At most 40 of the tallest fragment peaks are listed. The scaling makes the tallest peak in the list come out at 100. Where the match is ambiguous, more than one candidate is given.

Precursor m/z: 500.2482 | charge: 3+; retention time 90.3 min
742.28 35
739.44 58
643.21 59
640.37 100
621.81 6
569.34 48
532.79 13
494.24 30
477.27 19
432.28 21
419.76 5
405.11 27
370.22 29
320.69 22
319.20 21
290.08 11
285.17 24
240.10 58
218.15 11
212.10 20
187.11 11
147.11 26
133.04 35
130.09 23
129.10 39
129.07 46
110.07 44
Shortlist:
- QQC[+57.0215]EDVVAHLTAK 99%
Mods: carbamidomethylation on C3
Backbone bonds with an ion: 10 of 12
Protein: ATP-dependent RNA helicase, specific for 23S rRNA (dbpA, Q88D75)
Residues: 255-267
Taxon: Pseudomonas putida
Ion assignments:
110.07	imm. H
129.10	y1-H2O
130.09	y1-NH3
133.04	imm. C(cam)
147.11	y1
218.15	y2
240.10	b2-NH3
285.17	y5²⁺
290.08	int. C[+57.0215]E
319.20	y3
320.69	y6²⁺
370.22	y7²⁺
405.11	int. C[+57.0215]ED
419.76	y8²⁺
432.28	y4
477.27	y9²⁺
494.24	prec-H2O³⁺
532.79	y10-H2O²⁺
569.34	y5
621.81	y11²⁺
640.37	y6
643.21	b5-H2O
739.44	y7
742.28	b6-H2O

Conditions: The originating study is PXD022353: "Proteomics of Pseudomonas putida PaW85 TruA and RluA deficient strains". This one is from Pseudomonas putida KT2440. Conditions of this sample: strain: PaW85 (KT2440 isogenic); material: whole cells; genotype: rluA deletion; medium: M9 glucose + casamino acids; time: mid-log phase. Proteins were digested with trypsin. Instrument for these spectra: LTQ Orbitrap XL.